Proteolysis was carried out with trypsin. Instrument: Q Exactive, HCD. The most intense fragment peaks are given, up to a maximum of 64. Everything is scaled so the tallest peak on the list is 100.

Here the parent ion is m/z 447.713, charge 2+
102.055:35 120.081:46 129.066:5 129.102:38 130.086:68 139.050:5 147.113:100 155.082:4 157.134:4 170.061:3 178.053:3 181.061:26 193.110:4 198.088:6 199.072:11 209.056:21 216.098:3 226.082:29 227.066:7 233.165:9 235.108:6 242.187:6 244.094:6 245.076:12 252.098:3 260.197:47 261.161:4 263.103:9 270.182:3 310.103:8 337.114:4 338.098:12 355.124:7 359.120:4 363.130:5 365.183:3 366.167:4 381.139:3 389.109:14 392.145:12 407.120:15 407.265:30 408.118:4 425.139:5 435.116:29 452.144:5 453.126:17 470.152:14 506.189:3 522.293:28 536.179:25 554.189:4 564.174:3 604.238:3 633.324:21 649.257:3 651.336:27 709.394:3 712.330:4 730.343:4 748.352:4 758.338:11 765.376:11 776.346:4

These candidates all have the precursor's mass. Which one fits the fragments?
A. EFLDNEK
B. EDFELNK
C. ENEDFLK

ENEDFLK, candidate C.

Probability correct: 99%
Ions assigned: 102.055: a1, 120.081: imm(F), 129.102: y1-H2O, 130.086: y1-NH3, 147.113: y1, 216.098: a2, 226.082: b2-H2O, 227.066: b2-NH3, 233.165: int(FL-CO), 235.108: int(DF-CO), 242.187: y2-H2O, 244.094: b2, 245.076: int(ED), 260.197: y2, 261.161: int(FL), 263.103: int(DF), 355.124: b3-H2O, 359.120: int(NED), 392.145: int(EDF), 407.265: y3, 470.152: b4-H2O, 506.189: int(NEDF), 522.293: y4, 633.324: y5-H2O, 651.336: y5, 748.352: y6-NH3, 765.376: y6